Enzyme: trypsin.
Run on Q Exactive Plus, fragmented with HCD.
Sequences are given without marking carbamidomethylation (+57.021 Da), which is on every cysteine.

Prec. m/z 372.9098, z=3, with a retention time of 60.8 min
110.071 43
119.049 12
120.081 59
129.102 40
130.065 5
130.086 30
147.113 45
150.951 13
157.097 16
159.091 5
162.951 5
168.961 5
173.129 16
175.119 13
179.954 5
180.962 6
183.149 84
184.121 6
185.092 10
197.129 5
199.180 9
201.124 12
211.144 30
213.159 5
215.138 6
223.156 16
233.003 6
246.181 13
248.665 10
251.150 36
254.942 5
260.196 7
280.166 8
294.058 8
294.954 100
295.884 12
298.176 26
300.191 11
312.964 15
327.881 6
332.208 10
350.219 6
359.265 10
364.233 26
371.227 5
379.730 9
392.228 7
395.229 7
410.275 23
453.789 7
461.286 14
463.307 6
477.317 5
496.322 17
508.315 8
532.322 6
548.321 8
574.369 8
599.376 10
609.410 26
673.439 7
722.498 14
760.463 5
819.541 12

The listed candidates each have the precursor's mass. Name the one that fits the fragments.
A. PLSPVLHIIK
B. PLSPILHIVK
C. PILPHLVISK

PLSPILHIVK, listed as B.

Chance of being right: 0.99
Peaks accounted for: 147.113 y1, 246.181 y2, 359.265 y3, 496.322 y4, 248.665 y4^2+, 609.410 y5, 722.498 y6, 819.541 y7, 410.275 y7^2+, 453.789 y8^2+, 211.144 b2, 298.176 b3, 395.229 b4, 508.315 b5, 379.730 b7^2+, 129.102 y1-H2O, 130.086 y1-NH3, 280.166 b3-H2O, 183.149 a2, 157.097 internal SP-CO, 173.129 internal LS-CO, 185.092 internal SP, 201.124 internal LS, 213.159 internal IV, 223.156 internal LH-CO, 251.150 internal LH, 350.219 internal HIV, 364.233 internal ILH, 461.286 internal PILH, 477.317 internal ILHI, 574.369 internal PILHI, 673.439 internal PILHIV, 110.071 imm. H